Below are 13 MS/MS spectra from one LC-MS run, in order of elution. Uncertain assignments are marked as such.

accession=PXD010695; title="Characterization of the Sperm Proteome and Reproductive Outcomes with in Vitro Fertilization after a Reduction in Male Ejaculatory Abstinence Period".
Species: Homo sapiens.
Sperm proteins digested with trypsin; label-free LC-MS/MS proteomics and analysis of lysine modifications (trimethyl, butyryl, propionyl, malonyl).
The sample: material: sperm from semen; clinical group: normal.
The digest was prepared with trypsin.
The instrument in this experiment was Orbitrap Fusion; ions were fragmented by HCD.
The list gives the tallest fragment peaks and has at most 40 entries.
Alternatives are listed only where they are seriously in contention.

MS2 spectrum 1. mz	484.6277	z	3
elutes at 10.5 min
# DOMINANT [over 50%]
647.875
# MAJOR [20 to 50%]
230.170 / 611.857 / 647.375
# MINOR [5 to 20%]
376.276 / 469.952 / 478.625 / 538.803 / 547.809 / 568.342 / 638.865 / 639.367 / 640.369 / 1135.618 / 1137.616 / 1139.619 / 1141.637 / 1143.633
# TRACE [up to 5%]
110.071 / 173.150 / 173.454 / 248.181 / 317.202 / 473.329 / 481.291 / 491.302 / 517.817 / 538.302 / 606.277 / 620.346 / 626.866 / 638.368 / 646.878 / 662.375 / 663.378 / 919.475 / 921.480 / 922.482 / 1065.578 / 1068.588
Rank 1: [+229.1629]-STGK[+229.1629]EN[+0.9840]K[+229.1629] - high
Observed mass: 1450.861 Da
Ions assigned: 230.170 cleaved tag; 317.202 b1; 376.276 y1; 478.625 precursor-H2O³⁺; 481.291 b5²⁺; 491.302 y2; 517.817 y5²⁺; 538.803 b6²⁺; 568.342 y6²⁺; 620.346 y3

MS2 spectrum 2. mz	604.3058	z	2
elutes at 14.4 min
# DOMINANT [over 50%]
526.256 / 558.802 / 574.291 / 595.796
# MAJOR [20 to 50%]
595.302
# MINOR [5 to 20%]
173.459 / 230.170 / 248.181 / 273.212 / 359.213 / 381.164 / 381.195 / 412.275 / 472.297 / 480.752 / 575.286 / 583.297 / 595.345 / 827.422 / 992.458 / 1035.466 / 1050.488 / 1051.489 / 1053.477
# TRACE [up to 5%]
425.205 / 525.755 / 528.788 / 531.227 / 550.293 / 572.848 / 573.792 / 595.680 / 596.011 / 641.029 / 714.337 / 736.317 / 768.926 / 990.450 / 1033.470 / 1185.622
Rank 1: unidentified
Observed mass: 1206.597 Da

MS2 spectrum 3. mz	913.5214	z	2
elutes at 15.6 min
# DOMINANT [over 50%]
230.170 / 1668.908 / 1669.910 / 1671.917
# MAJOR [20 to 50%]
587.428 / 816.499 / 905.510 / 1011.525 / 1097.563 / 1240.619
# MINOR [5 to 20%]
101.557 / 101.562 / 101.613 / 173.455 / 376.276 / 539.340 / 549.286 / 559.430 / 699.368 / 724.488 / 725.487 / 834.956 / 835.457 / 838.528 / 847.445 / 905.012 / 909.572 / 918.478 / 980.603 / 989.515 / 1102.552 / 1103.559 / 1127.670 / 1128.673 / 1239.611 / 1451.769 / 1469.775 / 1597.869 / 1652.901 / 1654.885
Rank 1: [+229.1629]-K[+229.1629]HNAAFC[+57.0215]YK[+229.1629] - high
Observed mass: 1825.028 Da
Ions assigned: 230.170 cleaved tag; 376.276 y1; 539.340 y2; 559.430 a1; 587.428 b1; 699.368 y3; 724.488 b2; 838.528 b3; 905.012 precursor-NH3²⁺; 909.572 b4; 980.603 b5; 1102.552 y7; 1127.670 b6; 1128.673 b6+i; 1239.611 y8

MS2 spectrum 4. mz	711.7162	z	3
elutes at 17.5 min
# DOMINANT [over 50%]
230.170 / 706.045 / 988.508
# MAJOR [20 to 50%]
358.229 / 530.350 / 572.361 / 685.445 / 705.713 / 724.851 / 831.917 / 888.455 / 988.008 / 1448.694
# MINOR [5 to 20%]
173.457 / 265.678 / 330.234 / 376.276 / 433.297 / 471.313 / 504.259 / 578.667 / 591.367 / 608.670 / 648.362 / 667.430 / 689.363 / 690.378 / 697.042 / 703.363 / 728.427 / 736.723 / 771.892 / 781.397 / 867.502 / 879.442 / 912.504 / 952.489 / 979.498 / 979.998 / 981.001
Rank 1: [+229.1629]-QITIPSQEQEHSQK[+229.1629] + a sodium ion in place of a proton (+21.982 Da) (site open) - fairly high
Observed mass: 2132.127 Da
Ions assigned: 230.170 cleaved tag; 330.234 a1; 358.229 b1; 376.276 y1; 471.313 b2; 504.259 y6²⁺; 572.361 b3; 591.367 y3; 667.430 b4-H2O; 685.445 b4; 705.713 precursor-H2O³⁺; 706.045 precursor-NH3³⁺; 724.851 y10²⁺; 728.427 y4; 771.892 b11²⁺; 781.397 y11²⁺; 831.917 y12²⁺; 879.442 y5; 888.455 y13²⁺; 1448.694 y10

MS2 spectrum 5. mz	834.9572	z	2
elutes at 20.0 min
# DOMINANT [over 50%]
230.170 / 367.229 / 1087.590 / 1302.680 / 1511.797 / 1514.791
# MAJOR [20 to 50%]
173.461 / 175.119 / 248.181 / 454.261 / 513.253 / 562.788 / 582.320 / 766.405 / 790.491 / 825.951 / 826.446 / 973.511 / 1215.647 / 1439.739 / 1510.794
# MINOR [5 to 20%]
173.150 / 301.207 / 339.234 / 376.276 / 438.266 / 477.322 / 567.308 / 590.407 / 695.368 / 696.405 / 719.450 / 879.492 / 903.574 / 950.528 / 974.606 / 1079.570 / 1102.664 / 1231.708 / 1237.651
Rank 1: [+229.1629]-HSQPW[+31.9898]QVLVASR - fairly high
Observed mass: 1667.900 Da
Ions assigned: 175.119 y1; 230.170 cleaved tag; 339.234 a1; 367.229 b1; 454.261 b2; 513.253 b6²⁺; 562.788 b7²⁺; 582.320 b3; 825.951 precursor-H2O²⁺; 826.446 precursor-NH3²⁺; 973.511 y8-NH3; 1087.590 y9; 1215.647 y10; 1237.651 b8; 1302.680 y11

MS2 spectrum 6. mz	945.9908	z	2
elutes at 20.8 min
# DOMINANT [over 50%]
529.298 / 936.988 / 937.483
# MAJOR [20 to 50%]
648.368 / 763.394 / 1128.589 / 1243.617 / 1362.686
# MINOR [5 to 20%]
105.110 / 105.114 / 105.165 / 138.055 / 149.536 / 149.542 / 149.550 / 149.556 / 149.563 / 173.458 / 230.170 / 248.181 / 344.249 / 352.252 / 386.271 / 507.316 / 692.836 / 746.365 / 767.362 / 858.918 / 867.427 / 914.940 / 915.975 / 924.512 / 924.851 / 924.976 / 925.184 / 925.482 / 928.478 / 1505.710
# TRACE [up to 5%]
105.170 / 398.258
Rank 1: unassigned
Observed mass: 1889.967 Da

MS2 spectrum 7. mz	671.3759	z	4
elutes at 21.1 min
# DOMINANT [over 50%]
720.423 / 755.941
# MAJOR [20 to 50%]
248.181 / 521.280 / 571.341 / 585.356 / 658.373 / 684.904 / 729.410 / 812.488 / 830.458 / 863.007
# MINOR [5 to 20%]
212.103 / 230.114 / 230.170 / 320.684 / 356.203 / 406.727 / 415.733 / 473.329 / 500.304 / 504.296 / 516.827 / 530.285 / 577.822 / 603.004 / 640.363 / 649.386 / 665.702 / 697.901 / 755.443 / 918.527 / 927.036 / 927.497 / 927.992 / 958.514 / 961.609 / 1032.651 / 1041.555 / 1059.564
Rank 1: [+229.1629]-QAAASATQTIAAAQHAASTPK[+229.1629]ASA - fairly high
Observed mass: 2681.474 Da
Ions assigned: 230.114 y3-H2O; 230.170 cleaved tag; 500.304 b3; 571.341 b4; 640.363 b5-H2O; 658.373 b5; 729.410 b6; 830.458 b7; 958.514 b8; 1041.555 b9-H2O; 1059.564 b9

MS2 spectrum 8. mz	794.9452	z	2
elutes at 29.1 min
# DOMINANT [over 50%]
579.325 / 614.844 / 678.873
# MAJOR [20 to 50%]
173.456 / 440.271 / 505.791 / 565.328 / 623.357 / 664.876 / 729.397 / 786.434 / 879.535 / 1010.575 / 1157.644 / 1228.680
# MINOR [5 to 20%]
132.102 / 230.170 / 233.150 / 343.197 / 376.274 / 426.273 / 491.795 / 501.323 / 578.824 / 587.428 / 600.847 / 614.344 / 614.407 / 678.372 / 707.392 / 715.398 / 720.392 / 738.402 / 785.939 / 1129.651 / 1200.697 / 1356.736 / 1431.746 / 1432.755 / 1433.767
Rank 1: [+229.1629]-K[+229.1629]YEMFAQTL - high
Observed mass: 1587.876 Da
Ions assigned: 132.102 y1; 230.170 cleaved tag; 233.150 y2; 343.197 y3-H2O; 505.791 b4²⁺; 587.428 b1; 614.844 b6²⁺; 678.873 b7²⁺; 720.392 b8-H2O²⁺; 729.397 b8²⁺; 785.939 precursor-H2O²⁺; 786.434 precursor-NH3²⁺; 879.535 b3; 1010.575 b4; 1129.651 a5; 1157.644 b5; 1228.680 b6; 1356.736 b7

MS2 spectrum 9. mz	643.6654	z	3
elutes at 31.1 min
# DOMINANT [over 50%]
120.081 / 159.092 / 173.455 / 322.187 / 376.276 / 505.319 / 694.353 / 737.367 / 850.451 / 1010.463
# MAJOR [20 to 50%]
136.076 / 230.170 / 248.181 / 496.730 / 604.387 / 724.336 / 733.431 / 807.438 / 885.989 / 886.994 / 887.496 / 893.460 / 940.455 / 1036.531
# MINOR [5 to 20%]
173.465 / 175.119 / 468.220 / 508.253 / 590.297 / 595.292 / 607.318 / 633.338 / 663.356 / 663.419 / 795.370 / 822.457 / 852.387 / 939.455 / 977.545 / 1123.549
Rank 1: [+229.1629]-TN[+0.9840]GSFLWC[+57.0215]EVEK[+229.1629] - fairly high
Observed mass: 1927.974 Da
Ions assigned: 120.081 imm(F); 159.092 imm(W); 230.170 cleaved tag; 376.276 y1; 505.319 y2; 590.297 b4; 604.387 y3; 733.431 y4; 737.367 b5; 822.457 a6; 850.451 b6; 893.460 y5; 1036.531 b7

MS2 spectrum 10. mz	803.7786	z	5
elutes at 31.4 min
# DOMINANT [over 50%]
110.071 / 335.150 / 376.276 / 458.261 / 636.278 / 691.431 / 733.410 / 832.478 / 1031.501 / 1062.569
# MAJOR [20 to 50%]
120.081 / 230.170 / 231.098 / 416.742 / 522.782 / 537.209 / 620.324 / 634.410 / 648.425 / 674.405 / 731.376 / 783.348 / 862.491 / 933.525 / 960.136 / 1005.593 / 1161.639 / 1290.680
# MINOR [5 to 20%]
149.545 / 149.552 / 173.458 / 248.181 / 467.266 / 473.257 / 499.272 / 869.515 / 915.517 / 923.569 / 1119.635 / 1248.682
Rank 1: [+229.1629]-GPDTLC[+57.0215]FDK[+229.1629]DEFMK[+229.1629]EDFDVDHFVSDC[+57.0215]R isolated at M+3 - medium
Observed mass: 4013.857 Da (M+3 peak)
Ions assigned: 110.071 imm(H); 120.081 imm(F); 230.170 cleaved tag; 335.150 y2; 499.272 b3; 537.209 y4; 636.278 y5; 783.348 y6; 960.136 b18³⁺; 1031.501 b20³⁺

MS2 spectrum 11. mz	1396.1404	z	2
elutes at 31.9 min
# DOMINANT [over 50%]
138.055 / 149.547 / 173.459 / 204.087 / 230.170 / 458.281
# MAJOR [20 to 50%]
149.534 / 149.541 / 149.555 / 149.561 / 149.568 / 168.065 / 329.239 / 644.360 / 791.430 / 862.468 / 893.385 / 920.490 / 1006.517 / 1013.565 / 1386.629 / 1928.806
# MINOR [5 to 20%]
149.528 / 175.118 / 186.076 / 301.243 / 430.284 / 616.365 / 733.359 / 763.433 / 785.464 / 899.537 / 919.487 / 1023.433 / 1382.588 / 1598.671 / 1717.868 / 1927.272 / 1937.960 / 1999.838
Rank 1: [+229.1629]-VEWFAGSWSQC[+57.0215]SIEC[+57.0215]GSGTQQR isolated at M+2 - fairly high; [+229.1629]-VEWFAGSWSQ[+0.9840]C[+57.0215]SIEC[+57.0215]GSGTQQR isolated at M+1 - very low
The extra dalton could be deamidation or an isotope peak.
Observed mass: 2790.266 Da (M+2 peak)
Ions assigned, taking the likeliest candidate: 175.118 y1; 230.170 cleaved tag; 301.243 a1; 329.239 b1; 430.284 a2; 458.281 b2; 616.365 a3; 644.360 b3; 733.359 y7; 763.433 a4; 791.430 b4; 862.468 b5; 893.385 y8; 919.487 b6; 920.490 b6+i; 1006.517 b7; 1382.588 y12; 1386.629 precursor-NH3²⁺

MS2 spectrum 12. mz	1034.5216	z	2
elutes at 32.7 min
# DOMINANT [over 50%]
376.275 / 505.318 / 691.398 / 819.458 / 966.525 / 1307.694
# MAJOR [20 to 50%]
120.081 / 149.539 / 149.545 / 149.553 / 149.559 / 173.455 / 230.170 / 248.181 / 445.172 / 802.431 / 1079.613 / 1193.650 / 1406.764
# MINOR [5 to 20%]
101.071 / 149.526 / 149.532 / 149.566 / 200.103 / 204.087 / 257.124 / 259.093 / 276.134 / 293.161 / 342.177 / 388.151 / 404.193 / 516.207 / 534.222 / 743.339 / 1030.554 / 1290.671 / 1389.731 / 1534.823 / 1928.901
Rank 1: EEFGAQVNNLFQWEK[+229.1629] - high
Observed mass: 2067.029 Da
Ions assigned: 101.071 imm(Q); 120.081 imm(F); 200.103 int. AQ; 230.170 cleaved tag; 257.124 int. GAQ; 259.093 b2; 276.134 int. FQ; 342.177 int. QVN; 376.275 y1; 388.151 b3-H2O; 404.193 int. FGAQ; 445.172 b4-H2O; 505.318 y2; 516.207 b5-H2O; 534.222 b5; 691.398 y3; 743.339 b7-H2O; 802.431 y4-NH3; 819.458 y4; 966.525 y5; 1079.613 y6; 1193.650 y7; 1290.671 y8-NH3; 1307.694 y8; 1389.731 y9-NH3; 1406.764 y9; 1534.823 y10

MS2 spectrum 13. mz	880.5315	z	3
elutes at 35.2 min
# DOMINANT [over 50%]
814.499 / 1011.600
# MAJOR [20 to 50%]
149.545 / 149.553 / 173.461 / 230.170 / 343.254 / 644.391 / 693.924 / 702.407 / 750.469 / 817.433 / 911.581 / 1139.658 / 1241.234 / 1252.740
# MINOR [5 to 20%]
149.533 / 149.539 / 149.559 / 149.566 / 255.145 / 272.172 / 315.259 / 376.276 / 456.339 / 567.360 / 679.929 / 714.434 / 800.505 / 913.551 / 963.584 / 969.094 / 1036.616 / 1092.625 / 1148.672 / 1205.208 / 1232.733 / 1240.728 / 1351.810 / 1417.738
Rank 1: [+229.1629]-LLMDDLK[+229.1629]VLQPTVFPVVPR isolated at M+1 - high
Observed mass: 2638.573 Da (M+1 peak)
Ions assigned: 230.170 cleaved tag; 255.145 y2-NH3; 272.172 y2; 315.259 a1; 343.254 b1; 456.339 b2; 567.360 y5; 644.391 b7²⁺; 693.924 b8²⁺; 702.407 b4; 714.434 y6; 750.469 b9²⁺; 814.499 b10²⁺; 817.433 b5; 911.581 y14²⁺; 913.551 b12²⁺; 969.094 y15²⁺; 1011.600 y9; 1036.616 b14²⁺; 1139.658 y10; 1148.672 y18²⁺; 1232.733 b18²⁺; 1252.740 y11; 1351.810 y12